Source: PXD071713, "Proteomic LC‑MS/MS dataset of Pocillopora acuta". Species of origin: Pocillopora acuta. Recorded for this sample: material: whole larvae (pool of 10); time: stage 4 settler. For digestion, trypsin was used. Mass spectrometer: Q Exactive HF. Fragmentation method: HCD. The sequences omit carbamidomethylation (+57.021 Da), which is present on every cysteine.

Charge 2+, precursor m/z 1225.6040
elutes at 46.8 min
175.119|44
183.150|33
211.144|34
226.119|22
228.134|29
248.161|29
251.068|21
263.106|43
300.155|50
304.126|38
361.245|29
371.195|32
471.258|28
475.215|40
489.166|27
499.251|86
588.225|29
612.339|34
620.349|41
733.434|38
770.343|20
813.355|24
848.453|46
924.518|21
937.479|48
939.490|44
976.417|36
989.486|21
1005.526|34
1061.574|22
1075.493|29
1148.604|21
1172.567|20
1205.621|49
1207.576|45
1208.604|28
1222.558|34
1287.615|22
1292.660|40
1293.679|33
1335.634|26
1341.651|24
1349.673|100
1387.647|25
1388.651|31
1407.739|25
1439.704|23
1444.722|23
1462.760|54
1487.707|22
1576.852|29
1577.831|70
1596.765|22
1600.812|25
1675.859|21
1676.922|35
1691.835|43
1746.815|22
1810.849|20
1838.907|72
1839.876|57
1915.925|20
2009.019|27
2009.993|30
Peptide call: DAIAAGIFNDLGSGSNVDLCVITK
Estimated probability: 90%
Modified residues: only the fixed ones | Elemental formula: C105H172N28O37S | Precursor mass error: -9.2 ppm | Explained intensity: 38% | Bonds covered: 17 of 23 | Protein: Proteasome subunit beta (pdam_00021523, A0A3M6TSD2) | Position in protein: 206-229 | Observed mass: 2449.193 Da | Order not fixed by the main ion series: D1-I3, N9-D10, N16-V17, C20-V21, T23-K24
Ion assignments:
* 248.16 = y2
* 300.16 = b3
* 361.25 = y3
* 371.20 = b4
* 471.26 = a6
* 499.25 = b6
* 612.34 = b7
* 620.35 = y5
* 733.43 = y6
* 848.45 = y7
* 1061.57 = y9
* 1148.60 = y10
* 1205.62 = y11
* 1292.66 = y12
* 1349.67 = y13
* 1462.76 = y14
* 1691.84 = y16
* 1838.91 = y17
* 2009.02 = y19
Further peaks fit a co-eluting peptide: NIASGGAAGAM[Oxidation]SLLFVYSLDYCR/2 at m/z 1226.59, with y1 175.12, b2 228.13, y6 813.36, y8 1075.49, y9 1222.56, y15 1810.85